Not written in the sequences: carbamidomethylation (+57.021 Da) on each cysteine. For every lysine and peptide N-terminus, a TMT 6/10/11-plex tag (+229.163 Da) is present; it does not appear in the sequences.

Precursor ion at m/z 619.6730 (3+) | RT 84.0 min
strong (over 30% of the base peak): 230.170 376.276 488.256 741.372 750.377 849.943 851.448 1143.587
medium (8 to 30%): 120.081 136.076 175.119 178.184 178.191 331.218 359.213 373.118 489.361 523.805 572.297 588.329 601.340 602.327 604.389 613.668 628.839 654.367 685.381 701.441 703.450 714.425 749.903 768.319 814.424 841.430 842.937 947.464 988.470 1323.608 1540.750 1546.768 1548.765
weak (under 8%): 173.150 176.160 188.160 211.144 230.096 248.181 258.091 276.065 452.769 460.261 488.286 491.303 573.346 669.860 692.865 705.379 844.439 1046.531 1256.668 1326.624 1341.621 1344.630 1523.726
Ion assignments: 376.276 y1; 491.303 y2; 654.367 y3; 947.464 y6; 1046.531 y7; 1143.587 y8; 572.297 y8++; 1256.668 y9; 628.839 y9++; 685.381 y10++; 749.903 y11++; 359.213 b1; 488.256 b2; 601.340 b3; 714.425 b4; 331.218 a1; 460.261 a2; 573.346 a3; 613.668 p-H2O+++; 136.076 Imm-Y; 230.170 cleaved tag
Matches:
- EEIIPVAAEYDK + a sodium ion in place of a proton (+21.982 Da) (site open), good
Protein's organism: Homo sapiens
Observed mass: 1855.997 Da

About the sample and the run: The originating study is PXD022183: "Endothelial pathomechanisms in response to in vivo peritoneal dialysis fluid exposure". The material is from Homo sapiens. Cleavage enzyme: trypsin. Instrument used: Q Exactive. Fragmentation used: HCD.